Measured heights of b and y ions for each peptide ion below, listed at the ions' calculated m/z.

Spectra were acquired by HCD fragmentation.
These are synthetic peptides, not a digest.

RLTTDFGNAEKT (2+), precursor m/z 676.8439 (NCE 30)
120.0655 0.050 (y1)
248.1605 0.390 (y2)
371.2401 0.030 (b3)
377.2031 0.070 (y3)
396.2060 0.030 (b7^2)
448.2402 0.050 (y4)
453.2274 0.090 (b8^2)
472.2878 0.030 (b4)
488.7460 0.160 (b9^2)
587.3148 0.400 (b5)
617.3148 0.040 (b11^2)
619.3046 0.060 (y6)
734.3832 0.100 (b6)
766.3730 0.120 (y7)
791.4046 0.170 (b7)
905.4476 0.320 (b8)
976.4847 0.370 (b9)
1105.5272 1.000 (b10)

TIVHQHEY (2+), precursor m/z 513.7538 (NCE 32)
182.0812 0.260 (y1)
215.1390 0.890 (b2)
311.1237 0.050 (y2)
314.2074 0.040 (b3)
357.1537 0.390 (y5^2)
358.6956 0.220 (b6^2)
406.6879 0.550 (y6^2)
423.2169 0.330 (b7^2)
448.1827 0.640 (y3)
451.2664 0.110 (b4)
463.2299 0.110 (y7^2)
576.2413 0.270 (y4)
579.3250 0.190 (b5)
713.3002 0.650 (y5)
716.3839 0.210 (b6)
812.3686 1.000 (y6)
845.4265 0.050 (b7)
925.4526 0.030 (y7)

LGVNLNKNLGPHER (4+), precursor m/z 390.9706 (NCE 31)
171.1128 0.070 (b2)
175.1190 0.260 (y1)
221.1139 0.040 (y3^2)
269.6403 0.180 (y4^2)
298.1510 0.130 (y5^2)
304.1616 0.160 (y2)
354.6930 0.050 (y6^2)
355.5247 0.020 (y9^3)
384.2242 0.060 (b4)
393.2194 0.040 (y10^3)
411.7145 0.060 (y7^2)
431.2337 0.100 (y11^3)
441.2205 0.210 (y3)
464.2565 0.010 (y12^3)
475.7620 0.200 (y8^2)
483.2637 0.030 (y13^3)
532.7834 0.320 (y9^2)
538.2732 0.670 (y4)
589.3254 0.170 (y10^2)
595.2947 1.000 (y5)
646.3469 0.320 (y11^2)
708.3787 0.450 (y6)
822.4217 0.590 (y7)
853.4890 0.010 (b8)
950.5167 0.120 (y8)
1064.5596 0.140 (y9)

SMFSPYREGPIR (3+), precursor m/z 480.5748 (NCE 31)
175.1190 0.050 (y1)
219.0798 0.070 (b2)
442.2773 0.030 (y4)
494.2722 0.150 (y8^2)
537.7881 0.270 (y9^2)
571.3198 0.010 (y5)
611.3224 1.000 (y10^2)
676.8427 0.040 (y11^2)